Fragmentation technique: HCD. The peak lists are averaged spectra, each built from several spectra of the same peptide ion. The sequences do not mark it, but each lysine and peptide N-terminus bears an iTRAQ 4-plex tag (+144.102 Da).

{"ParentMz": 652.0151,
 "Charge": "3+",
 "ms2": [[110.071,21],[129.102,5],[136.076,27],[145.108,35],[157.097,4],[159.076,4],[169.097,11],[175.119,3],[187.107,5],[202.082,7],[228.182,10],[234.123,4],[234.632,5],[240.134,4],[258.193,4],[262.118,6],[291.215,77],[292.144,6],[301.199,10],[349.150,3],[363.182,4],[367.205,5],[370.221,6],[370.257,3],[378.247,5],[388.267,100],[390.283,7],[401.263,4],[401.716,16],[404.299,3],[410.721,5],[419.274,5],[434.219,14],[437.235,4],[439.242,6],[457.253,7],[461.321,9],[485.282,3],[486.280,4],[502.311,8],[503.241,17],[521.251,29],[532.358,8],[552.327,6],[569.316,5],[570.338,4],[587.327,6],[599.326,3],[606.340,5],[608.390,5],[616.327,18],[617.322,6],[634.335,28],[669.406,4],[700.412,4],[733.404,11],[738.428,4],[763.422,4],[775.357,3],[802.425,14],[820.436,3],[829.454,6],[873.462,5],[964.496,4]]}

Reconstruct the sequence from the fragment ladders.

With a charge of 3+, the precursor at m/z 652.0151 amounts to 1953.023 Da as a neutral molecule.

y ions: C-terminus first, starting mass water plus a proton (19.018):
y1 291.215: +272.197 = K(+144.10)
y2 388.267: +97.052 = P
y3 502.311: +114.044 = N
y5 763.422: +261.111 = a gap, perhaps F + N
y7 964.496: +201.074 = a gap, perhaps N + S
The last y ion falls 989.53 short of MH+, which corresponds to a gap, not read here

In the b series, reading runs from the N-terminus and begins at a proton (1.007):
b1 292.144: +291.137 = M(+15.99) with the terminal +144.10
b2 363.182: +71.038 = A
b3 434.219: +71.037 = A
b4 521.251: +87.032 = S
b5 634.335: +113.084 = L/I
b6 733.404: +99.069 = V
b7 820.436: +87.032 = S

Between the cleavages of b 820.436 and y 964.496, by the precursor mass: 170.11 = a gap, perhaps A + V, or G + L/I

The steps fix M[+15.9949]AASLVS[170.11 Da][201.074 Da][261.111 Da]NPK, where a mass stands for residues that they leave open. L is written for L/I.

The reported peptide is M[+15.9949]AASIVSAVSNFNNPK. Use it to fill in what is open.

AV weighs 170.106, for the gap of 170.11.
SN weighs 201.075, for the gap of 201.074.
FN weighs 261.111, for the gap of 261.111.
Total: 1953.023 Da calculated, 1953.023 Da from the precursor.

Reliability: firm, 99%
What each peak is: [(291.215, "y1"), (388.267, "y2"), (502.311, "y3"), (763.422, "y5"), (964.496, "y7"), (292.144, "b1"), (363.182, "b2"), (434.219, "b3"), (521.251, "b4"), (634.335, "b5"), (733.404, "b6"), (820.436, "b7"), (370.257, "y2-H2O"), (485.282, "y3-NH3"), (599.326, "y4-NH3"), (370.221, "b3-CH4SO"), (457.253, "b4-CH4SO"), (503.241, "b4-H2O"), (570.338, "b5-CH4SO"), (616.327, "b5-H2O"), (669.406, "b6-CH4SO"), (802.425, "b7-H2O"), (873.462, "b8-H2O"), (606.340, "a5"), (159.076, "int AS"), (169.097, "int VS-H2O"), (187.107, "int VS"), (202.082, "int SN"), (234.123, "int NF-CO"), (262.118, "int NF"), (349.150, "int SNF"), (145.108, "intact tag"), (617.322, "b5-H2O 13C")]